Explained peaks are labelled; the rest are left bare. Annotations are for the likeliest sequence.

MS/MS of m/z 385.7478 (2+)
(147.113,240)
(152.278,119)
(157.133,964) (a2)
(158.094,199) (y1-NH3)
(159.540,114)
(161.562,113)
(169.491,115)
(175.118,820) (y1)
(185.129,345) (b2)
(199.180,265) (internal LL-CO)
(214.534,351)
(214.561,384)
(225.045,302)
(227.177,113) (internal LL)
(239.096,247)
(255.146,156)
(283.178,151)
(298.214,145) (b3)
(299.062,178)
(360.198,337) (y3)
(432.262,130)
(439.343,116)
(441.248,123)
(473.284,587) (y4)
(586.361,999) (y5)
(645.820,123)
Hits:
1. ALLLQGR (95%)
Modified residues: none
Molecular formula: C34H63N11O9
Precursor error: +0.0 ppm
Matched intensity: 62%
Cleavages seen: 4 of 6
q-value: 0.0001

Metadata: The sample originates from Mycobacterium tuberculosis. Sample conditions: material: cells; medium: Middlebrook 7H9 with OADC; extract: whole-cell lysate, in-gel trypsin digest. Enzyme: trypsin. Instrument: Q Exactive.